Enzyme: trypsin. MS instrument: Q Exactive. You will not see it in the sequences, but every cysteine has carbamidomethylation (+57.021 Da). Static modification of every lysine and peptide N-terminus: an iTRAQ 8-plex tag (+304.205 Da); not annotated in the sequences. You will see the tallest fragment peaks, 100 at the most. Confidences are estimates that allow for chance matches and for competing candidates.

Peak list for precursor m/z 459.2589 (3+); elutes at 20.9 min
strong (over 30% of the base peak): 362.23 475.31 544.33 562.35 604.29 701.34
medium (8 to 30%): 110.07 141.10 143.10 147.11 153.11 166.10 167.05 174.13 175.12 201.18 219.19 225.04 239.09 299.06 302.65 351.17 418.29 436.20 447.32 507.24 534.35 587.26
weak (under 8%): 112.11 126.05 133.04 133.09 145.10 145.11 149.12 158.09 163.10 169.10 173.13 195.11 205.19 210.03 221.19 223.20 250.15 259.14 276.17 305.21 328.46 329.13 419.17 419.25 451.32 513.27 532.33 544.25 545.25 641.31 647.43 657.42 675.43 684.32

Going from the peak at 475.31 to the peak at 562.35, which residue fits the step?
The gap amounts to 87.04; the matching residue is serine (S) at residue mass 87.03.

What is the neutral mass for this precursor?
It is 1374.755 Da, since (m/z − 1.00728) × 3 gives that value.

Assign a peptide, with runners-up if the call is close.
{"GLSLPPACTR": "confident, 99%"}

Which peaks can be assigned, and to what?
133.04	C(cam) immonium
141.10	int(PA-CO)
158.09	y1-NH3
169.10	int(PA)
175.12	y1
195.11	int(PP)
259.14	y2-NH3
276.17	y2
302.65	y5^2+
329.13	int(PAC)
351.17	y6^2+
362.23	b1
419.17	y3-NH3
436.20	y3
447.32	a2
475.31	b2
507.24	y4
534.35	a3
544.33	b3-H2O
562.35	b3
587.26	y5-NH3
604.29	y5
657.42	b4-H2O
675.43	b4
684.32	y6-NH3
701.34	y6